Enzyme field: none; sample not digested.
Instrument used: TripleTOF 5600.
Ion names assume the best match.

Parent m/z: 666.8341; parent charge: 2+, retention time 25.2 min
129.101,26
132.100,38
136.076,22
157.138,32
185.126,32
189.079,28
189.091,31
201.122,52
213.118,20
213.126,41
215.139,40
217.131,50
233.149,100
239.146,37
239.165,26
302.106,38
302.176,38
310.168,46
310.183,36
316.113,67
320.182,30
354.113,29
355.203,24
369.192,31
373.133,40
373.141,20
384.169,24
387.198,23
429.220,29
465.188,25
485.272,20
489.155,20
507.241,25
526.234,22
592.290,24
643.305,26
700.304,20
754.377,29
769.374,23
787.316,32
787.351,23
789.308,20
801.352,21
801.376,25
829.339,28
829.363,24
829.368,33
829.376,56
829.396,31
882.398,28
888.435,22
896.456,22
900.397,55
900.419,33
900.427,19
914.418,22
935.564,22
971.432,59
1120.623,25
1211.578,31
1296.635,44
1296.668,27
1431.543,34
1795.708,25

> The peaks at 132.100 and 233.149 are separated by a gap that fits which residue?
Observed difference: 101.049. Matching residue: threonine (T). Residue mass: 101.048.

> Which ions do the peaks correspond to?
132.10 y1
233.15 y2
320.18 y3
185.13 b2
643.31 b6
700.30 b7
829.36 b8
900.40 b9
215.14 y2-H2O
302.18 y3-H2O
882.40 b9-H2O
316.11 internal AED
373.13 internal DGEA

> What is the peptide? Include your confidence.
IAEDVDGEALSTL (secure)

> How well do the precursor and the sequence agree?
Taking 666.8301 as the calculated m/z, the error equals +6.0 ppm.

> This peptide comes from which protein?
60 kDa heat shock protein, mitochondrial (HSPD1, P10809), residues 274 to 286.